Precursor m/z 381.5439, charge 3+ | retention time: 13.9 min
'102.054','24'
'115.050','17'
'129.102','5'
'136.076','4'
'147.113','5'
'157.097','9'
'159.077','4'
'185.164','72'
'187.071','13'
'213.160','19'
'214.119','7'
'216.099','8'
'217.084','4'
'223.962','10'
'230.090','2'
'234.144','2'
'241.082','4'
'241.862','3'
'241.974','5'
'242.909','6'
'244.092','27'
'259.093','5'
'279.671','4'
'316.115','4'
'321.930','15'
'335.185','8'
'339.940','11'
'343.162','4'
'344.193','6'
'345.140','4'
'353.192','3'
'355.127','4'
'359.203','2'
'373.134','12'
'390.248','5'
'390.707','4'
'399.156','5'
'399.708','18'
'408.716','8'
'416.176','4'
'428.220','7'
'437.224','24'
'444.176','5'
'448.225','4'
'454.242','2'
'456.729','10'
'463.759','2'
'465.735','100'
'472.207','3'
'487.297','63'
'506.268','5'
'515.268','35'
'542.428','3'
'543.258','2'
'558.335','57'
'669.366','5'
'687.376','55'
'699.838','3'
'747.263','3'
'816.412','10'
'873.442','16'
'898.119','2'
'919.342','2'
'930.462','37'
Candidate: IVGGQ[Deamidated]EAPRSK - 99%
Precursor error: +0.6 ppm
Explained intensity: 85%
Cleavages seen: 10 of 10
Fragment matches:
465.735	y9^2
185.164	a2
487.297	y4
558.335	y5
687.376	y6
930.462	y9
515.268	y10^2
244.092	int. GGQ[Deamidated]
102.054	imm(E)
437.224	y8^2
213.160	b2
399.708	y7-H2O^2
115.050	int. GG
873.442	y8
187.071	int. GQ[Deamidated]
373.134	int. GGQ[Deamidated]E
816.412	y7
456.729	y9-H2O^2
157.097	int. VG
335.185	y6-H2O^2
408.716	y7^2
428.220	y8-H2O^2
214.119	int. VGG
344.193	y6^2
669.366	y6-H2O
390.248	y3
129.102	y1-H2O
259.093	int. Q[Deamidated]E
506.268	y10-H2O^2
147.113	y1
241.082	int. Q[Deamidated]E-H2O
279.671	y5^2
343.162	int. VGGQ[Deamidated]
316.115	int. GQ[Deamidated]E
159.077	int. GQ[Deamidated]-CO
454.242	int. EAPR
234.144	y2

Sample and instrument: This sample is of Homo sapiens origin. Frag. method: HCD.